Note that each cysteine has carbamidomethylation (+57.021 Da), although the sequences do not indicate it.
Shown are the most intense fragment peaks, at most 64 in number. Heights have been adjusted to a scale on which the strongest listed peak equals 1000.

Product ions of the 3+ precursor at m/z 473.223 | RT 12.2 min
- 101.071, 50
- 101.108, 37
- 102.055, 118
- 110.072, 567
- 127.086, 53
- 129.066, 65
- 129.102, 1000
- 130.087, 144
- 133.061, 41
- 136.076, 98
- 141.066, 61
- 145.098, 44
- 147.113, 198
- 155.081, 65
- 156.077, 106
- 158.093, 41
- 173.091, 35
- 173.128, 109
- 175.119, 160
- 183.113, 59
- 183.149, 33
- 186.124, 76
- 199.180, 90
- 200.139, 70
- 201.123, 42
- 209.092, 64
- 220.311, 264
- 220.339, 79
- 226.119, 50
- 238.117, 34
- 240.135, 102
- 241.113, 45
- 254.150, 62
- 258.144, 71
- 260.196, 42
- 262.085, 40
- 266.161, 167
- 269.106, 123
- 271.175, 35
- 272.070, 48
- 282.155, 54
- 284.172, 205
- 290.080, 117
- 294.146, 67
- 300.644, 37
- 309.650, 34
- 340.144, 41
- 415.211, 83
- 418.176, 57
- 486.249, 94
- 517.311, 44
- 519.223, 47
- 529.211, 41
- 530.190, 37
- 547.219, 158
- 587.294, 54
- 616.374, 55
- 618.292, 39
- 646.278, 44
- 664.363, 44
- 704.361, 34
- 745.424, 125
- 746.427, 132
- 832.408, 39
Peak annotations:
- a1+, 101.108
- imm(E), 102.055
- imm(H), 110.072
- y1-H2O+, 129.102
- y1-NH3+, 130.087
- y1+, 147.113
- b2-H2O+, 240.135
- b2+, 258.144
- y2-H2O+, 266.161
- y2+, 284.172
- internal AMH, 340.144
- y3+, 415.211
- b3+, 418.176
- y4+, 486.249
- a4+, 519.223
- b4-H2O+, 529.211
- b4-NH3+, 530.190
- b4+, 547.219
- y5+, 587.294
- a5+, 618.292
- b5+, 646.278
Sequences that fit: {"KECEVNATAMHK": "99%"}
Mods: only the fixed ones
Explained intensity: 53%
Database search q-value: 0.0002
Observed mass: 1416.647 Da

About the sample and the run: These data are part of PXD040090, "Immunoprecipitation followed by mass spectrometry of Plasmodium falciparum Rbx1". Sample from Plasmodium falciparum 3D7. Recorded for this sample: genotype: episomal PfRbx1-myc expression; treatment: Myc-Trap immunoprecipitation; extract: anti-Myc immunoprecipitate eluate. The proteins were cleaved with trypsin. Data were collected with HCD fragmentation on Q Exactive HF.